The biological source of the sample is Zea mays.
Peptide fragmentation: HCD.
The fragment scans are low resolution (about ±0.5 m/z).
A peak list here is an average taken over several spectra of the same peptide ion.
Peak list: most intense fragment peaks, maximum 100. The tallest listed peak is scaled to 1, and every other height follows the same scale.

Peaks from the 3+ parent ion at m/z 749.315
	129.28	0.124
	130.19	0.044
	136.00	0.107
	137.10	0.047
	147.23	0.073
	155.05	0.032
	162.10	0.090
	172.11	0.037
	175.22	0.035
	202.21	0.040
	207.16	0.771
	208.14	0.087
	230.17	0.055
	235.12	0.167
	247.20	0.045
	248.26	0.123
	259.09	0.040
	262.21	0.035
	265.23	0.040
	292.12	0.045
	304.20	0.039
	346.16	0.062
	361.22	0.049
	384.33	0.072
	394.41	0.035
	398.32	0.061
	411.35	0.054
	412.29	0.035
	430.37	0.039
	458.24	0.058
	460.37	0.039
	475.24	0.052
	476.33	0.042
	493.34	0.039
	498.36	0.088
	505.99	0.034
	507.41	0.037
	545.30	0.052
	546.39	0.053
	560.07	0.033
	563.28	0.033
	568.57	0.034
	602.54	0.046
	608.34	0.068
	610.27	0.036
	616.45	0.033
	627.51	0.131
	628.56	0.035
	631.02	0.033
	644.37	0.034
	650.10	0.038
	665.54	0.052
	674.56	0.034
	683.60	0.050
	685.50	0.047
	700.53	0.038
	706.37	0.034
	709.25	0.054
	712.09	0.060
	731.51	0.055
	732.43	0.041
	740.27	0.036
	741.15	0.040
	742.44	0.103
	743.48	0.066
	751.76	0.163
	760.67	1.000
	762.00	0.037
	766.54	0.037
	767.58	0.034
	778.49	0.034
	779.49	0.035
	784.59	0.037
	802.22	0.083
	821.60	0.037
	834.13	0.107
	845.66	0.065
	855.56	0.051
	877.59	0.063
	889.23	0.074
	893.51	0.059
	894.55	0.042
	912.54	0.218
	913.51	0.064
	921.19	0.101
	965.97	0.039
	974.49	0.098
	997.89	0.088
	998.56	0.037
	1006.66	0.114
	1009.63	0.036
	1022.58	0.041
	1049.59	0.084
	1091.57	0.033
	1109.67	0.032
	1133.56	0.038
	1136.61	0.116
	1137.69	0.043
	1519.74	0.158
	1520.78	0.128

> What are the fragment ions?
ion	m/z
y1	147.23
y2	248.26
y3	411.35
y4	498.36
y5	627.51
y6	742.44
y7	855.56
y8	912.54
y9	1049.59
y10	1136.61
y13^2	712.09
y14	1519.74
y14^2	760.67
y15^2	834.13
y16^2	877.59
y17^2	921.19
y19^2	1006.66
b2	235.12
b5	493.34
y1-H2O	129.28
b6-NH3	563.28
a2	207.16
y14-H2O^2 or y14-NH3^2	751.76
immonium Y	136.00
y5 isotope	628.56
y8 isotope	913.51
y10 isotope	1137.69
y14 isotope	1520.78

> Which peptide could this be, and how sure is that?
SFGNSSM[+15.9949]PGNDSHGIDESYTK (prob. 99%)